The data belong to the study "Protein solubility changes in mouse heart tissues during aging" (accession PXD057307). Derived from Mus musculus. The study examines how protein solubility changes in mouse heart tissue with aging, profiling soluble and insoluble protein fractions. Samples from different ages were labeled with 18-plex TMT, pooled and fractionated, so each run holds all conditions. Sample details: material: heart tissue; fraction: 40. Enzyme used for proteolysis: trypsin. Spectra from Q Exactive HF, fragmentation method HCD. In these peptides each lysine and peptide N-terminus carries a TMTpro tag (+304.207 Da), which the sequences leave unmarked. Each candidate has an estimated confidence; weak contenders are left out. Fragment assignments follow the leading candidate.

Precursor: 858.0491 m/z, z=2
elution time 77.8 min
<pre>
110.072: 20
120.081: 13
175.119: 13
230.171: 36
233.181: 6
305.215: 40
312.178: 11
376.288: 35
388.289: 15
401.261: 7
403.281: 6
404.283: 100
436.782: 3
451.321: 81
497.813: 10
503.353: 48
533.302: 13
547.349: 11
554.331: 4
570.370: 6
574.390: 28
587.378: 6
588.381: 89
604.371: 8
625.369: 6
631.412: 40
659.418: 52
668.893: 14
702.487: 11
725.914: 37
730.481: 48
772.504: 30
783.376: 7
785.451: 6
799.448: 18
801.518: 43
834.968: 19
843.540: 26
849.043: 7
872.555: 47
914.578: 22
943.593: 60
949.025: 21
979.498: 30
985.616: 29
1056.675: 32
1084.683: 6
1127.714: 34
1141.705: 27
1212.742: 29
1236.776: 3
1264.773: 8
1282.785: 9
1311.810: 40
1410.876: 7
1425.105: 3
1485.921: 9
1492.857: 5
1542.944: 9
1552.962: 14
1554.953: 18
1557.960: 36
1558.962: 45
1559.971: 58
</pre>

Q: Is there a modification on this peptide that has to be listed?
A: No, nothing to report.

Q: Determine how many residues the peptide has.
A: The peptide has 12 residues.

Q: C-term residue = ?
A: K, that is, lysine.

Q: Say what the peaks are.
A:
y1 451.321
y2 588.381
y3 659.418
y4 772.504
y5 843.540
y6 914.578
y7 985.616
y8 1084.683
y9 1141.705
y10 1212.742
y11 1311.810
b1 404.283
b2 503.353
b3 574.390
b4 631.412
b5 730.481
b6 801.518
b7 872.555
b8 943.593
b9 1056.675
b10 1127.714
b11 1264.773
y2-H2O 570.370
a1 376.288
a5 702.487
a11 1236.776
precursor-H2O(2+) 849.043
immonium H 110.072
whole tag 305.215

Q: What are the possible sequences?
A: VVAGVAAALAHK
Probability: 99%
Alternative assignments: n/a

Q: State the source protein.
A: Beta-globin (Hbb-bs, A8DUK4), residues 134 to 145 (other genes whose proteins hold it: 1).

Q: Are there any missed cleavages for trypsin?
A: None were missed.

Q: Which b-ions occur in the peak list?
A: b1, b2, b3, b4, b5, b6, b7, b8, b9, b10 and b11.